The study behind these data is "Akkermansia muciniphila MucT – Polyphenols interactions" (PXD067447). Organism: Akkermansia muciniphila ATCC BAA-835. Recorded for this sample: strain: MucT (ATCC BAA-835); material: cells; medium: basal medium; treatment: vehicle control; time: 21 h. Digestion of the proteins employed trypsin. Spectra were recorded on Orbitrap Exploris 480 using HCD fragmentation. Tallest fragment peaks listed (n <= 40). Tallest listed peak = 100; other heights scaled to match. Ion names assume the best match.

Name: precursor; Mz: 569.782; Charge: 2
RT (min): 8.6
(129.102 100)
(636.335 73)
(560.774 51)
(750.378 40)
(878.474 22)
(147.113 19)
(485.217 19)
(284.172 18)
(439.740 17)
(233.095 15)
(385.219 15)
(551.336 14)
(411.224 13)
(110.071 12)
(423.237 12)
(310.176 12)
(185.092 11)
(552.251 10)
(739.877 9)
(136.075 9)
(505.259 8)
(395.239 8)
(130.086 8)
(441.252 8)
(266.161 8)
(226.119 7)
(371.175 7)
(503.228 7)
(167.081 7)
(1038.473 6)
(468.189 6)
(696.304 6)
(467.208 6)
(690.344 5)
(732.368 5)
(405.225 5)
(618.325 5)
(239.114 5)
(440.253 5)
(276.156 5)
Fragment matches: 147.113 is y1, 310.176 is y2, 411.224 is y3, 636.335 is y5, 750.378 is y6, 878.474 is y7, 439.740 is y7²⁺, 505.259 is y8²⁺, 503.228 is b4, 129.102 is y1-H2O, 130.086 is y1-NH3, 618.325 is y5-H2O, 732.368 is y6-H2O, 371.175 is b3-H2O, 485.217 is b4-H2O, 233.095 is a2, 560.774 is prec-H2O²⁺, 226.119 is internal PQ, 136.075 is Imm-Y
Candidate peptides:
1. EMKNPQTYK [99%]
Chemical formula: C49H79N13O16S
Monoisotopic mass: 1137.5488 Da
Matched intensity: 71%
Protein match: beta-N-acetylhexosaminidase (Amuc_1924, B2UNM1)
Protein positions: 563-571